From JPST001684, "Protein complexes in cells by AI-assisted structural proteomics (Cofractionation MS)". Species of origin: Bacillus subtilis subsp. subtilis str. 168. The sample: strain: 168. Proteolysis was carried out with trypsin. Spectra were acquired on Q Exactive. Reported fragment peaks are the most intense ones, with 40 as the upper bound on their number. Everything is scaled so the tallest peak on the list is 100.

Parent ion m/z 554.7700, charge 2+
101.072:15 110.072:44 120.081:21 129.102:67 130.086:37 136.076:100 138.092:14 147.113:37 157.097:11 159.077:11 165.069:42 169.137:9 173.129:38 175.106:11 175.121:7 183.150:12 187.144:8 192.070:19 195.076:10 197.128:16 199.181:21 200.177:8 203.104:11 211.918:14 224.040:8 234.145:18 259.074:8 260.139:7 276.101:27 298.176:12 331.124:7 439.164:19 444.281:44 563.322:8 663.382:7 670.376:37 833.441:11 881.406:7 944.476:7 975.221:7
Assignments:
147.113 y1 +K
234.145 y2 +S
444.281 y4 +PI
670.376 y6 +PE
833.441 y7 +Y
276.101 b2 +M[Oxidation]Q
439.164 b3 +Y
129.102 y1-H2O
130.086 y1-NH3
944.476 y8-NH3
259.074 b2-NH3
298.176 int(PIS)
101.072 imm. Q
136.076 imm. Y
Putative IDs:
  M[Oxidation]QYPEPISK - very strong, 99%
Elemental formula: C49H77N11O16S | Calculated monoisotopic mass: 1107.5270 Da | Species: Bacillus subtilis | Order taken from the database: M1-Q2, P4-E5, P6-I7